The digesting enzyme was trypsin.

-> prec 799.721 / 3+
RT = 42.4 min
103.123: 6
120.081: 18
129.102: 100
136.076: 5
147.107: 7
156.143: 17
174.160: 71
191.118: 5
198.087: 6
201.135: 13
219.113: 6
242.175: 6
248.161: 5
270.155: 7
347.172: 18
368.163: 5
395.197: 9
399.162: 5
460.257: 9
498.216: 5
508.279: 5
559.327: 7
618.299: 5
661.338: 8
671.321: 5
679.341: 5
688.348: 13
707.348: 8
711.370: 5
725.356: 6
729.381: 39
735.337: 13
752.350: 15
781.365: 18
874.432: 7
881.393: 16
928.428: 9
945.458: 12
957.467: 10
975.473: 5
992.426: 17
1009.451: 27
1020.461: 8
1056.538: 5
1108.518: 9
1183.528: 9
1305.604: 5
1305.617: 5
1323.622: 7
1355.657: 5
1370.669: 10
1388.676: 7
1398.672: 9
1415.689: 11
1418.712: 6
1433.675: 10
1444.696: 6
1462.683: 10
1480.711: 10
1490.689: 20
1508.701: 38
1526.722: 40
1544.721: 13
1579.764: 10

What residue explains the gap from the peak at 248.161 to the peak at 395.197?
Difference 147.036, in line with methionine (M) with oxidation (residue mass 147.035).

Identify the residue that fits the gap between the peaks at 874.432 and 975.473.
The gap is 101.041, which matches threonine (T), residue mass 101.048.

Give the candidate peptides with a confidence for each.
FAQLVEDATVNTVQEDEIM(ox)TK - confident

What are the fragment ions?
{"129.102": "y_1-H2O", "1009.451": "y_8", "347.172": "b_3", "120.081": "immonium F", "992.426": "y_8-NH3", "881.393": "y_7", "752.350": "y_6", "688.348": "y_6-CH4SO", "945.458": "y_8-CH4SO", "957.467": "b_9-H2O", "395.197": "y_3", "460.257": "b_4", "1108.518": "y_9", "559.327": "b_5", "874.432": "b_8", "1323.622": "y_11", "219.113": "b_2", "508.279": "y_4", "191.118": "a_2", "1305.604": "y_11-H2O", "1056.538": "b_10-H2O", "248.161": "y_2", "368.163": "y_6-NH3²⁺", "975.473": "b_9"}